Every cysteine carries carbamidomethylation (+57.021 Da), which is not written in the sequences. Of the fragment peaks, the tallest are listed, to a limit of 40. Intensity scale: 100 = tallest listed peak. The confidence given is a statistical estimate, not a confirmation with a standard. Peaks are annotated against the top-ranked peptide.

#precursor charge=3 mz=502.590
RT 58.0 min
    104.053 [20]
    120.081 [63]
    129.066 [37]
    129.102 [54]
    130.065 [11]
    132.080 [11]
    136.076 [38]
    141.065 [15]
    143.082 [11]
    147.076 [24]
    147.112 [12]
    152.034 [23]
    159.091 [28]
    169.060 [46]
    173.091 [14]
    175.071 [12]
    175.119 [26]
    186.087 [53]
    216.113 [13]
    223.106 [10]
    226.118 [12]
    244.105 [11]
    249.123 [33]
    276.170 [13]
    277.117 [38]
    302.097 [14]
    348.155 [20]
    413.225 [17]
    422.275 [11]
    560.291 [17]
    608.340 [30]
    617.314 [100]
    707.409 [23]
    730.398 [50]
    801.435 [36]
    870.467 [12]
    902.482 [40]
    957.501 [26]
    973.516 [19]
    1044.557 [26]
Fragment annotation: {"175.12": "y(1) +R", "413.23": "y(3) +TH", "560.29": "y(4) +F", "617.31": "y(5) +G", "730.40": "y(6) +L", "801.44": "y(7) +A", "902.48": "y(8) +T", "973.52": "y(9) +A", "1044.56": "y(10) +A", "186.09": "b(2) +GQ", "169.06": "b(2)-NH3", "143.08": "int AA", "173.09": "int AT", "249.12": "int FT", "277.12": "int FE", "348.16": "int FEA", "120.08": "imm(F)"}
Suggested sequence: GQFEAATALGFTHR
Confidence: 0.99
Chemical formula: C67H100N20O20
Calculated monoisotopic mass: 1504.7423 Da
Explained intensity: 57%
Source protein: ABC transporter substrate-binding protein/permease (IGS65_006610, A0AAX1K1S9)
Location: 407-420
Protein's organism: Streptococcus mutans
Measured neutral mass: 1504.748 Da
Order not shown by the fragments: G1-Q2, F3-E4, T12-H13

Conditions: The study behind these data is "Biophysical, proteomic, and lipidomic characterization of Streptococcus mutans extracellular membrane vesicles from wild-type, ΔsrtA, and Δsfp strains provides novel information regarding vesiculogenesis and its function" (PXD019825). Origin (species): Streptococcus mutans serotype C. Sample conditions: material: cytoplasmic membrane; medium: Terleckyj defined medium; genotype: srtA deletion. The sample was digested using trypsin. The data come from Q Exactive HF.